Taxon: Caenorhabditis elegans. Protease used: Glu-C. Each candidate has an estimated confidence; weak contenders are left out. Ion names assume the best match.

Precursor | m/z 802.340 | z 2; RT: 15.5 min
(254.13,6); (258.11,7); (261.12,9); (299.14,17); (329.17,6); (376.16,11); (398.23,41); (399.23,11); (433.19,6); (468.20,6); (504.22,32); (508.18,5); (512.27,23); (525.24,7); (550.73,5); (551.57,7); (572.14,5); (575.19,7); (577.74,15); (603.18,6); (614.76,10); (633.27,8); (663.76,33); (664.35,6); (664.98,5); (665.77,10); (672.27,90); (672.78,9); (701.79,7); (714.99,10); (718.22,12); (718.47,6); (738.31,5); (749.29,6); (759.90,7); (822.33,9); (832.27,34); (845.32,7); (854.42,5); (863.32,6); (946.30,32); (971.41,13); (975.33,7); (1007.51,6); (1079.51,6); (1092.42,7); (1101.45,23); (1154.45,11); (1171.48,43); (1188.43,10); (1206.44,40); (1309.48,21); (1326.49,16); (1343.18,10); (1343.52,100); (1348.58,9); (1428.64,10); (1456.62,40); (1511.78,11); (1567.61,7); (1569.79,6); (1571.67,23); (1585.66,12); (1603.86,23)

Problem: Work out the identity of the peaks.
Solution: 258.11 -> EAG internal, 433.19 -> y4, 504.22 -> y5, 512.27 -> b5, 633.27 -> y6, 845.32 -> y8-H2O, 863.32 -> y8, 971.41 -> b9, 1154.45 -> b11-NH3, 1171.48 -> b11, 1188.43 -> y11-H2O, 1206.44 -> y11, 1326.49 -> b13-NH3, 1343.52 -> b13, 1456.62 -> b14

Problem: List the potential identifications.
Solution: ANLVNNDDDEAGDIE
Confidence: confident, 99%

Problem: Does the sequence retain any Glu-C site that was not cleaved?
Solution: The missed-cleavage count is 1, with no cut after E10.